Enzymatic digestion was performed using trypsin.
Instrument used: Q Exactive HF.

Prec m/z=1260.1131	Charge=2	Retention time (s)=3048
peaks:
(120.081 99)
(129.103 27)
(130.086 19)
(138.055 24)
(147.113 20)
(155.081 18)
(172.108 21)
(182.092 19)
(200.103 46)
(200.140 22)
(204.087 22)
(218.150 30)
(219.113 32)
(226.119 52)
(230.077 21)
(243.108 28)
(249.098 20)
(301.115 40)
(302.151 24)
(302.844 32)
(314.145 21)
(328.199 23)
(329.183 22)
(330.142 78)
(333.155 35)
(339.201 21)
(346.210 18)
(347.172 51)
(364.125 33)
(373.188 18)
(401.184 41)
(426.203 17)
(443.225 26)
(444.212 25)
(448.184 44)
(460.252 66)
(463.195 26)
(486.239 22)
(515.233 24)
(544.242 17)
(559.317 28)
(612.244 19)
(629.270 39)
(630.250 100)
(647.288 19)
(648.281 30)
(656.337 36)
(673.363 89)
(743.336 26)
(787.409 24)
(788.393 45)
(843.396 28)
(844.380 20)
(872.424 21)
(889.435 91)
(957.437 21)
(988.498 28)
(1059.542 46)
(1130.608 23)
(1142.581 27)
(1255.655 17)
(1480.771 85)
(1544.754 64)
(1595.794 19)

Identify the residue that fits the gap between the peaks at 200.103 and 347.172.
The separation is 147.069, consistent with phenylalanine (F) at residue mass 147.068.

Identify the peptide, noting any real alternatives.
QAFANDLTNPQLM[Oxidation]AVTDNVNQAK
Conf.: very high

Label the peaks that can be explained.
147.113: y1, 218.150: y2, 346.210: y3, 460.252: y4, 559.317: y5, 673.363: y6, 788.393: y7, 889.435: y8, 988.498: y9, 1059.542: y10, 1544.754: y14, 200.103: b2, 347.172: b3, 647.288: b6, 129.103: y1-H2O, 130.086: y1-NH3, 200.140: y2-H2O, 328.199: y3-H2O, 329.183: y3-NH3, 443.225: y4-NH3, 656.337: y6-NH3, 872.424: y8-NH3, 1142.581: y11-CH4SO, 1480.771: y14-CH4SO, 182.092: b2-H2O, 330.142: b3-NH3, 401.184: b4-NH3, 515.233: b5-NH3, 629.270: b6-H2O, 630.250: b6-NH3, 743.336: b7-NH3, 843.396: b8-H2O, 844.380: b8-NH3, 957.437: b9-H2O, 172.108: a2, 219.113: AF internal, 226.119: PQ internal, 230.077: ND internal, 243.108: NQ internal, 301.115: AND internal, 314.145: NQA internal, 333.155: FAN internal, 339.201: PQL internal, 444.212: NDLT internal, 448.184: FAND internal, 486.239: PQLM[Oxidation] internal, 120.081: imm. F

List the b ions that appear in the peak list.
b2, b3 and b6.

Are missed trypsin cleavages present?
The peptide contains none.

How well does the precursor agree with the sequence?
Calculated m/z: 1260.1134; error: -0.2 ppm.